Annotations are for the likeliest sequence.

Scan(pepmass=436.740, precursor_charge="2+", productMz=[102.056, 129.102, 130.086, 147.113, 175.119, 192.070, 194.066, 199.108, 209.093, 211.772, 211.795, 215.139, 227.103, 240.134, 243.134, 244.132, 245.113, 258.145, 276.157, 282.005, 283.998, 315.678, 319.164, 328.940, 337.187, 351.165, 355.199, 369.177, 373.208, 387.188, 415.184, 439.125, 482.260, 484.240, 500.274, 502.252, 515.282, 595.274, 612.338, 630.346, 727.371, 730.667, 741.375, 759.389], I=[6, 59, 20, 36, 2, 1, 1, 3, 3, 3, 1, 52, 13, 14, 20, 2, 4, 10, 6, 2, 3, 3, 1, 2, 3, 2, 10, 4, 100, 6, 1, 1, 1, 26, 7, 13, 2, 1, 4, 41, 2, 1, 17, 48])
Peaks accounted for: immonium E = 102.056, y1-H2O = 129.102, y1-NH3 = 130.086, y1 = 147.113, internal EP-CO = 199.108, internal EP-H2O = 209.093, a2 = 215.139, internal EP = 227.103, b2 = 243.134, y2-H2O = 258.145, y2 = 276.157, y5++ = 315.678, y3-H2O = 355.199, internal EKE-H2O = 369.177, y3 = 373.208, internal EKE = 387.188, b4-H2O = 482.260, y4-H2O = 484.240, b4 = 500.274, y4 = 502.252, y5-H2O = 612.338, y5 = 630.346, y6-H2O = 741.375, y6 = 759.389
What it could be:
#1 IEKEPEK: 99%
Calculated monoisotopic mass: 871.4651 Da
Bond coverage: 6 of 6
Stretches of unproven order: none

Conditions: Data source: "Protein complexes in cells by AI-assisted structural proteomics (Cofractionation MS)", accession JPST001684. The sample originates from Bacillus subtilis subsp. subtilis str. 168. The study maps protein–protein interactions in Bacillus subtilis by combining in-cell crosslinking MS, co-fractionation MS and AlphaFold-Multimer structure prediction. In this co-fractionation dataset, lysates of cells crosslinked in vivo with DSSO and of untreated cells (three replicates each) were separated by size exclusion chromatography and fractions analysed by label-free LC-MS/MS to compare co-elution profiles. Sample details: strain: 168. The proteins were cleaved with trypsin. The instrument in this experiment was Q Exactive.